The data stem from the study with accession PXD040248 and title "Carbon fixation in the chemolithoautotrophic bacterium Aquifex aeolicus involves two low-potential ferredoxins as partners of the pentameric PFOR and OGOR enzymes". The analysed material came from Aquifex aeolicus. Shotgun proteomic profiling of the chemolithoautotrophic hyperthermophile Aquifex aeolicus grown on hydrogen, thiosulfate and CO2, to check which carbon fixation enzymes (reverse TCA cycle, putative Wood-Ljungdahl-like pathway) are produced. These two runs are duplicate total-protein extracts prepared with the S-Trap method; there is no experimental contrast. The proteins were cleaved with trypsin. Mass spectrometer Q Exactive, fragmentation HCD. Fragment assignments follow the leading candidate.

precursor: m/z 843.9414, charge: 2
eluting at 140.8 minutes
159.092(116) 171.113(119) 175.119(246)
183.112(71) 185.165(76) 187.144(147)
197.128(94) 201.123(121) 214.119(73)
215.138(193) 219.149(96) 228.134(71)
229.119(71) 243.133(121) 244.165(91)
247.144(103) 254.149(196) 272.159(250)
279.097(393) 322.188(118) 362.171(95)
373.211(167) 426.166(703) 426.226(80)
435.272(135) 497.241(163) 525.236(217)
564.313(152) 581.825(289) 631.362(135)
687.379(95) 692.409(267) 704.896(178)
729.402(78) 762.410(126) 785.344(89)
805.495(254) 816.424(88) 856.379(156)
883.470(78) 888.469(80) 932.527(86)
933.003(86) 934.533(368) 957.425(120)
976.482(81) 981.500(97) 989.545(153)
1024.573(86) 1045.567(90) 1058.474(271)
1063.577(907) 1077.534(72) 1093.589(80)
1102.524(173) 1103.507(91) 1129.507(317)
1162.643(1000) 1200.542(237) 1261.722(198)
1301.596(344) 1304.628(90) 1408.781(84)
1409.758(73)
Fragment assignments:
m/z 175.119: y1
m/z 322.188: y2
m/z 435.272: y3
m/z 564.313: y4
m/z 692.409: y5
m/z 805.495: y6
m/z 934.533: y7
m/z 1063.577: y8
m/z 1162.643: y9
m/z 581.825: y9²⁺
m/z 1261.722: y10
m/z 631.362: y10²⁺
m/z 1408.781: y11
m/z 704.896: y11²⁺
m/z 762.410: y12²⁺
m/z 279.097: b2
m/z 426.166: b3
m/z 525.236: b4
m/z 1045.567: y8-H2O
m/z 497.241: a4
m/z 201.123: VE-CO internal
m/z 215.138: EL-CO internal
m/z 219.149: FV-CO internal
m/z 229.119: VE internal
m/z 243.133: EL internal
m/z 247.144: FV internal
m/z 362.171: DFV internal
Top candidate: YDFVVEELKEIFR - 99%
Chemical formula: C80H119N17O23
Explained intensity: 59%
Bonds covered: 12 of 12
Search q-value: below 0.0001
Protein: Deoxyribose-phosphate aldolase (deoC, O66540)
Location: 101-113
Taxon: Aquifex aeolicus
Order taken from the database: none